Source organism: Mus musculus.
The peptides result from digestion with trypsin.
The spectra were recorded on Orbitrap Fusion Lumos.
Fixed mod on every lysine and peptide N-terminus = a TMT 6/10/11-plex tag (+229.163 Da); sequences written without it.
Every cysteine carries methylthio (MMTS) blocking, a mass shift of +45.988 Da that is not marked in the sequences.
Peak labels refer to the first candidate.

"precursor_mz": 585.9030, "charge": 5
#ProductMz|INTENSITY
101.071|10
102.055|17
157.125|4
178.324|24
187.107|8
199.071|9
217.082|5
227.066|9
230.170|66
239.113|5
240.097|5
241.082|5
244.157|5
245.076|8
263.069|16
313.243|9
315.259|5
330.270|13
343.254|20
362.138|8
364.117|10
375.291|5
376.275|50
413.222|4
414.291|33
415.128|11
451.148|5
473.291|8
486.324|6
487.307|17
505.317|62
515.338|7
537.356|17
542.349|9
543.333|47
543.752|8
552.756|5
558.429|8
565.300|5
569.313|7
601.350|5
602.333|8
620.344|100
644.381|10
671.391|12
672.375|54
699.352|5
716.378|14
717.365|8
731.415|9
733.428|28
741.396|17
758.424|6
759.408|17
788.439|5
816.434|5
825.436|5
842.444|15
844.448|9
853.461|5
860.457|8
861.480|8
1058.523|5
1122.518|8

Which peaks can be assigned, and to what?
101.071 → immonium Q
102.055 → immonium E
199.071 → internal ES-18
217.082 → internal ES
227.066 → internal DE-18
230.170 → whole tag
244.157 → y2-18^2+
245.076 → internal DE
263.069 → internal M[+15.9949]D
315.259 → a1
343.254 → b1
362.138 → internal M[+15.9949]DV
364.117 → internal TM[+15.9949]D
376.275 → y1
414.291 → b2
451.148 → internal STM[+15.9949]D
473.291 → internal DK
486.324 → internal KQ
487.307 → y2-18
505.317 → y2
515.338 → a3
543.333 → b3
601.350 → internal DKQ
602.333 → y3-18
620.344 → y3
644.381 → a4
672.375 → b4
716.378 → internal ENDK
731.415 → y8^2+
733.428 → y4
741.396 → b5-18
759.408 → b5
788.439 → y9^2+
842.444 → b6-18
860.457 → b6
861.480 → y5
1058.523 → b8-64
1122.518 → b8

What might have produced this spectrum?
- LAQ[+0.9840]ESTM[+15.9949]DVENDKQQLDEK (0.98)

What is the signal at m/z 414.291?
m/z 414.291, ion b2, the first 2 residues (LA), charge 1+.

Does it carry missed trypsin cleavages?
1 found, after K13.

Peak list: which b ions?
b1, b2, b3, b4, b5, b6 and b8.